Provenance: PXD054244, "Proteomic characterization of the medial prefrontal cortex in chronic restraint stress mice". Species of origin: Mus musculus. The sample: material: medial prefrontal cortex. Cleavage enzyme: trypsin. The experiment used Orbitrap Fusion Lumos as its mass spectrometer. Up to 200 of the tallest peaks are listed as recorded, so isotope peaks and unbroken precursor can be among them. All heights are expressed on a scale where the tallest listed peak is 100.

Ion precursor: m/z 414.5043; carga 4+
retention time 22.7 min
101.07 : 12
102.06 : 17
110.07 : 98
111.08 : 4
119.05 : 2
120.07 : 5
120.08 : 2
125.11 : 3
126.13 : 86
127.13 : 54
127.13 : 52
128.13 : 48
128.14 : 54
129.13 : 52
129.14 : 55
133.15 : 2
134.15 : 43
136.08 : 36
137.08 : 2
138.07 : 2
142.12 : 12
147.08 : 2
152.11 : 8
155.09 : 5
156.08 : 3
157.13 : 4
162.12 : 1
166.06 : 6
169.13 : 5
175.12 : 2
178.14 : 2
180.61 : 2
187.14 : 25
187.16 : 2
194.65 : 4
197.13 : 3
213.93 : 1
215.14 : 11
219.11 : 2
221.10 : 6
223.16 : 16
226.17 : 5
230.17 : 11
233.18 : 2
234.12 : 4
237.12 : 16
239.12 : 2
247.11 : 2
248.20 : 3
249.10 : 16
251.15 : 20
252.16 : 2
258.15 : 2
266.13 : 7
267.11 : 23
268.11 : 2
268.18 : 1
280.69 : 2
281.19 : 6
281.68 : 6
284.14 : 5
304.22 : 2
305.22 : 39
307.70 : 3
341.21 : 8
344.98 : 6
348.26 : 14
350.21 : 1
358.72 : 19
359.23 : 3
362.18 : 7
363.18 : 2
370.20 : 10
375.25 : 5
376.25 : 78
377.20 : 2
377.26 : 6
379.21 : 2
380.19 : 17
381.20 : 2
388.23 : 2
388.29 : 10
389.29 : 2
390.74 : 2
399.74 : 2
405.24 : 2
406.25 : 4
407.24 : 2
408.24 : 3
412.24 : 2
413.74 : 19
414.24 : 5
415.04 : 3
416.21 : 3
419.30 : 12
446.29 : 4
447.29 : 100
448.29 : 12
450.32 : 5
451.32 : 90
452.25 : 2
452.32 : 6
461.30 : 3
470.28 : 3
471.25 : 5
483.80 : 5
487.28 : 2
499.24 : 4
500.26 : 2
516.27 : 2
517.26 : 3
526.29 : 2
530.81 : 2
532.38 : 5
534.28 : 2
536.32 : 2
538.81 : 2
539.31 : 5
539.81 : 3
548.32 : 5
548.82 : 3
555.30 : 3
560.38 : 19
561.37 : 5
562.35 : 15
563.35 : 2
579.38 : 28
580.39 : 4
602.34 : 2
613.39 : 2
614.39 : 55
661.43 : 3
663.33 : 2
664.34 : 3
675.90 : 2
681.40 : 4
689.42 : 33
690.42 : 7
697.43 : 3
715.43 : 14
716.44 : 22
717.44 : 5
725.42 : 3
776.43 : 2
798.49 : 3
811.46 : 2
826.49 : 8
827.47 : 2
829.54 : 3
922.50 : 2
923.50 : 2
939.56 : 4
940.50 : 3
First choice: (tmtpro)-AAIEHLHQK(tmtpro), confident
Mods: a TMTpro tag on the N-terminus and a TMTpro tag on K9
Molecular formula: C62[13C]14H125N17[15N]4O19
Precursor mass error: +4.2 ppm
Backbone bonds with an ion: 7 of 8
Source protein: Transmembrane and coiled-coil domains protein 2 (Tmcc2, Q80W04)
Neutral mass: 1653.988 Da
Peaks accounted for: imm Q = 101.07, imm E = 102.06, imm H = 110.07, imm H M+1 = 111.08, reporter = 126.13, reporter = 127.13, reporter = 127.13, reporter = 128.13, reporter = 128.14, reporter = 129.13, reporter = 129.14, reporter = 133.15, reporter = 134.15, internal HL-CO = 223.16, y1 2+ = 226.17, internal EH-CO = 239.12, internal EH-H2O = 249.10, internal HL = 251.15, internal HL M+1 = 252.16, internal HQ = 266.13, internal EH = 267.11, internal EH M+1 = 268.11, y2-NH3 2+ = 281.68, intact tag = 305.22, a1 = 348.26, y3-NH3 2+ = 350.21, y3 2+ = 358.72, y3 2+ M+1 = 359.23, internal IEH-H2O = 362.18, b1 = 376.25, b1 M+1 = 377.26, internal IEH = 380.19, internal IEH M+1 = 381.20, a2 = 419.30, b2 = 447.29, b2 M+1 = 448.29, y1 = 451.32, y1 M+1 = 452.32, b6 2+ = 470.28, y5 2+ = 483.80, internal HLHQ = 516.27, a3 = 532.38, b7 2+ = 538.81, y6-H2O 2+ = 539.31, y6-H2O 2+ M+1 = 539.81, y6 2+ = 548.32, y6 2+ M+1 = 548.82, y2-H2O = 561.37, y2-NH3 = 562.35, y2-NH3 M+1 = 563.35, y2 = 579.38, y2 M+1 = 580.39, a4 = 661.43, b4 = 689.42, b4 M+1 = 690.42, y3 = 716.44, y3 M+1 = 717.44, b6 = 939.56